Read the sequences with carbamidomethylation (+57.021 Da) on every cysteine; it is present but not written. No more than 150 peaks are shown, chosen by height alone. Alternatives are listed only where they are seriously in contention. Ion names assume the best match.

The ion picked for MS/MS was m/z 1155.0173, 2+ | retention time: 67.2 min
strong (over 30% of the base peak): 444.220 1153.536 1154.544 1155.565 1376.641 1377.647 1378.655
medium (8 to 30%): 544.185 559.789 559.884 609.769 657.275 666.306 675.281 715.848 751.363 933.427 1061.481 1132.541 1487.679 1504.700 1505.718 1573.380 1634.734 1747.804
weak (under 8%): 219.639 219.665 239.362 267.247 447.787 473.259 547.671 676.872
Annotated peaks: 444.220 is y4+, 933.427 is y9+, 1061.481 is y10+ +Q, 1376.641 is y13+ +PFA, 1504.700 is y14+ +Q, 675.281 is b6+, 1487.679 is y14-NH3+, 544.185 is b5-H2O+, 657.275 is b6-H2O+, 1377.647 is y13+ isotope, 1378.655 is y13+ 2nd isotope
Top hit: EESSELEQPFAQDTSSVGPDR with an M+1 precursor
ID confidence: 0.90
Also possible: -
Mods: none
Elemental formula: C95H146N26O41
Calculated mass: 2307.0139 Da
Bond coverage: 6 of 20
Order taken from the database: E1-L6, P9-A11, D13-V17, G18-R21

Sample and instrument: The biological source of the sample is Homo sapiens. Protein cleavage by trypsin. Precursor fragmentation: HCD.